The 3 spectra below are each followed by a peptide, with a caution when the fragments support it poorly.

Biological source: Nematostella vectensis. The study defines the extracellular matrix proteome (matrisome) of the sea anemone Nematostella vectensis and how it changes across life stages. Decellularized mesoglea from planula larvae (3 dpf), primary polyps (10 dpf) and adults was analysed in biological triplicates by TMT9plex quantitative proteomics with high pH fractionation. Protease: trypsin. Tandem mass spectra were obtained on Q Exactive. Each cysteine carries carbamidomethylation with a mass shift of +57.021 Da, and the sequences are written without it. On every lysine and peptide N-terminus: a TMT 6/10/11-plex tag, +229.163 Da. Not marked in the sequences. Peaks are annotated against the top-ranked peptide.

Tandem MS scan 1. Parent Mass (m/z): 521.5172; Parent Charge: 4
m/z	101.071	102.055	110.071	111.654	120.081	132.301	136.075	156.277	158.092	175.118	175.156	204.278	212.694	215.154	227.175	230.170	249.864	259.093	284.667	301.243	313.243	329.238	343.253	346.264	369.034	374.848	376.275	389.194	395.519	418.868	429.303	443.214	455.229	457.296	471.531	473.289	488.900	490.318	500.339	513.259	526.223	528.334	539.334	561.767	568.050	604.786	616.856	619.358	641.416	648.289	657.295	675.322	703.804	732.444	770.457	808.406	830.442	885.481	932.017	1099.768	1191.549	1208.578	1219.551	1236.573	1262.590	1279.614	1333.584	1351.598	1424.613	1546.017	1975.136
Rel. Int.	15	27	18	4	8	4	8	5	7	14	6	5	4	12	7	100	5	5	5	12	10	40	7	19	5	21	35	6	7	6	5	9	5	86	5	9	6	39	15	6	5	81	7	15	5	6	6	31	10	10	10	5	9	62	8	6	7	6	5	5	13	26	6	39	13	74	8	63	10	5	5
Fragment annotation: 101.07 (imm(Q)) | 102.06 (imm(E)) | 230.17 (tag ion) | 301.24 (a(1)) | 329.24 (b(1)) | 376.28 (y(1)) | 429.30 (a(2)) | 457.30 (b(2)) | 473.29 (y(2)-NH3) | 490.32 (y(2)) | 500.34 (a(3)) | 528.33 (b(3)) | 619.36 (y(3)) | 641.42 (b(4)) | 648.29 (y(9)-H2O++) | 657.30 (y(9)++) | 732.44 (y(4)) | 770.46 (b(5)) | 830.44 (y(5)-NH3) | 1208.58 (a(9)) | 1219.55 (b(9)-NH3) | 1236.57 (b(9)) | 1333.58 (b(10)-H2O) | 1351.60 (b(10)) | 1424.61 (y(10)-H2O)
Top hit: VQALEEANNDLENK plus a potassium ion in place of a proton (+37.956 Da), site not determined [probable]
Protein match: Keratin, type I cytoskeletal 9 (KRT9, P35527) | Organism: Homo sapiens | Measured neutral mass: 2082.040 Da

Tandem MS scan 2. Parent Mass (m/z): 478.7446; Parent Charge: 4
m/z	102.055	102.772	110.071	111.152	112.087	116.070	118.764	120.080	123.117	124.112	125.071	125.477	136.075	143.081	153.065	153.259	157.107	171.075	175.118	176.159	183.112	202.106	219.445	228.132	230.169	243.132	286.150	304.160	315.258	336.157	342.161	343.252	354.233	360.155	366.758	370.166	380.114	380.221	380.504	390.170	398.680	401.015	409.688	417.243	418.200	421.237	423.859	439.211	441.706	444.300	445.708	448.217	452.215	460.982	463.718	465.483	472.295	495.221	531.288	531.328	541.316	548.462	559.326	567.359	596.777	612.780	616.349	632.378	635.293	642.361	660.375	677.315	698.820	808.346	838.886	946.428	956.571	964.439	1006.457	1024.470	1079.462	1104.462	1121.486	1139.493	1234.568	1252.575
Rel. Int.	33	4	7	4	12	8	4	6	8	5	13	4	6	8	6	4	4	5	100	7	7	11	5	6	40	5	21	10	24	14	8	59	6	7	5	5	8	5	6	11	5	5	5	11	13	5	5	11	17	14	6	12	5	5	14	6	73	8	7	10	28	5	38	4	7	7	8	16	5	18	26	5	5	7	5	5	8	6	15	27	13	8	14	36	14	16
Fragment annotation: no assignments
Top hit: none found
Measured neutral mass: 1910.949 Da

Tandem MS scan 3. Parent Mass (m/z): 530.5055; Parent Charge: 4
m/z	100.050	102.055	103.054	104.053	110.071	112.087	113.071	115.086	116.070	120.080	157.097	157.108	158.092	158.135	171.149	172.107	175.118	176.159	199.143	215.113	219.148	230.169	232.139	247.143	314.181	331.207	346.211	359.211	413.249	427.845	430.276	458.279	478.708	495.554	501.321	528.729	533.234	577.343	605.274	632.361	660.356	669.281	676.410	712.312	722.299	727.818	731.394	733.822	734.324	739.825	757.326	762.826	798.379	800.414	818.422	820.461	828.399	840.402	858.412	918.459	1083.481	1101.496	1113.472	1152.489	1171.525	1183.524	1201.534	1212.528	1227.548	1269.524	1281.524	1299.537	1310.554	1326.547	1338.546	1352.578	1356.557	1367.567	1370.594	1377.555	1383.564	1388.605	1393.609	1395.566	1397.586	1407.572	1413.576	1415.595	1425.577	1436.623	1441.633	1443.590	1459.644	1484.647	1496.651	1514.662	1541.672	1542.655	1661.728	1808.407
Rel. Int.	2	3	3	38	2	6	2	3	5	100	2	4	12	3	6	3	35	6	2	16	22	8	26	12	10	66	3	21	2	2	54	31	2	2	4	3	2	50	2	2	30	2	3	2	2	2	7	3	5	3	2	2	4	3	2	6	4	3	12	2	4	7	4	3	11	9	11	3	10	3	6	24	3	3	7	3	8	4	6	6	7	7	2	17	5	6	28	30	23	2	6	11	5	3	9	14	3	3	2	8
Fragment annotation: 102.06 (imm(E)) | 104.05 (imm(M)) | 112.09 (imm(R-NH3)) | 120.08 (imm(F)) | 157.10 (internal-VG) | 157.11 (y(1)-H2O) | 158.09 (y(1)-NH3) | 171.15 (internal-VV-CO) | 175.12 (y(1)) | 199.14 (internal-VV) | 215.11 (y(2)-NH3) | 219.15 (internal-VF-CO) | 230.17 (tag ion) | 232.14 (y(2)) | 247.14 (internal-VF) | 314.18 (y(3)-NH3) | 331.21 (y(3)) | 346.21 (internal-VFV) | 359.21 (b(1)) | 413.25 (y(4)-NH3) | 430.28 (y(4)) | 458.28 (b(2)) | 501.32 (a(3)) | 577.34 (y(5)) | 632.36 (a(4)) | 660.36 (b(4)) | 676.41 (y(6)) | 731.39 (b(5)) | 800.41 (b(6)-H2O) | 818.42 (b(6)) | 820.46 (y(8)) | 918.46 (y(9)-NH3) | 1113.47 (b(9)) | 1212.53 (y(12)-H2O) | 1281.52 (b(11)-H2O) | 1299.54 (b(11)) | 1338.55 (b(12)-H2O) | 1356.56 (b(12)) | 1370.59 (y(14)-H2O) | 1388.61 (y(14)) | 1415.60 (a(13)) | 1425.58 (b(13)-H2O) | 1441.63 (y(15)-H2O) | 1443.59 (b(13)) | 1459.64 (y(15)) | 1514.66 (a(14)) | 1542.66 (b(14)) | 1661.73 (y(17))
Top hit: EVAMASAEGADGSVFVVGR and a calcium ion in place of two protons (+37.947 Da), position not fixed by the fragments [probable]
Protein match: SCP domain-containing protein (NEMVEDRAFT_v1g196778, A7RGC8) | Organism: Nematostella vectensis | Measured neutral mass: 2117.993 Da